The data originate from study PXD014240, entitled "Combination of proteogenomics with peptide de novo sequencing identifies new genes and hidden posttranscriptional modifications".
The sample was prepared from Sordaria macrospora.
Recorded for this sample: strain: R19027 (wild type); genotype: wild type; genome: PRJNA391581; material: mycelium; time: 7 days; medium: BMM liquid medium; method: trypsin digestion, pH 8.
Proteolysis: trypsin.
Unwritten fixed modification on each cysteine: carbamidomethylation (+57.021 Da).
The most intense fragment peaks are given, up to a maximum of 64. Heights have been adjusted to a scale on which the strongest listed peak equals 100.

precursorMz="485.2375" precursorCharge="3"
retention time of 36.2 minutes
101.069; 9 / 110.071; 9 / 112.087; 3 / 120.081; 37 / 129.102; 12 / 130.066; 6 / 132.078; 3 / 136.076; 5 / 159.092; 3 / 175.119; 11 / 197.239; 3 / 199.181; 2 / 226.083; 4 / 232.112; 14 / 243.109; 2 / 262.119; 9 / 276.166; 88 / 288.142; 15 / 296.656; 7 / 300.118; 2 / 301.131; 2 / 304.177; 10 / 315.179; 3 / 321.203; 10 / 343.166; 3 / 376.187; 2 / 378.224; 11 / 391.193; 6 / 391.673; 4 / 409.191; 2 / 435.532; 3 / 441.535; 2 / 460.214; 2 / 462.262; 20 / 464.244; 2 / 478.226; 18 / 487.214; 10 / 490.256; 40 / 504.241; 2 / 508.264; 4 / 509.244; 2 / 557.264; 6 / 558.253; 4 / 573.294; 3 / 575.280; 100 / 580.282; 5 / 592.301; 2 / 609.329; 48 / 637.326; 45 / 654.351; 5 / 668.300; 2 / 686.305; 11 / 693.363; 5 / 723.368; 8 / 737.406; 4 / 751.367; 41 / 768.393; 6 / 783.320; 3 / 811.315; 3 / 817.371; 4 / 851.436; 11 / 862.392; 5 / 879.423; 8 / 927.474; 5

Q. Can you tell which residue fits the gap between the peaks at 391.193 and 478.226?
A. The spacing of 87.033 matches serine (S), whose residue mass is 87.032.

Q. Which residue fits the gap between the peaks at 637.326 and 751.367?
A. The two peaks differ by 114.041; this matches asparagine (N), residue mass 114.043.

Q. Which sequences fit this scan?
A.
  RFWFNQPSDTR	99%

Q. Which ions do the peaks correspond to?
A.
y1 +R	175.119
y2 +T	276.166
y3 +D	391.193
y4 +S	478.226
y5 +P	575.280
y5++	288.142
y7 +NQ	817.371
y7++	409.191
b2 +RF	304.177
b3 +W	490.256
b4 +F	637.326
b5 +N	751.367
b5++	376.187
b6 +Q	879.423
y4-H2O	460.214
y5-H2O	557.264
y5-NH3	558.253
y6-NH3	686.305
y6-H2O++	343.166
b6-NH3	862.392
a3	462.262
a4	609.329
a5	723.368
a6	851.436
NQ internal	243.109
FN internal	262.119
PSD internal	300.118
immonium Q	101.069
immonium R-NH3	112.087
immonium F	120.081
immonium W	159.092

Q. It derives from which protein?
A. Spermatogenesis-associated protein 20-like TRX domain-containing protein (SMACR_06007, A0A8S8ZDQ0), residues 649 to 659.

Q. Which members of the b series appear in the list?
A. b2, b3, b4, b5 and b6.

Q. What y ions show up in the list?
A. y1, y2, y3, y4, y5 and y7.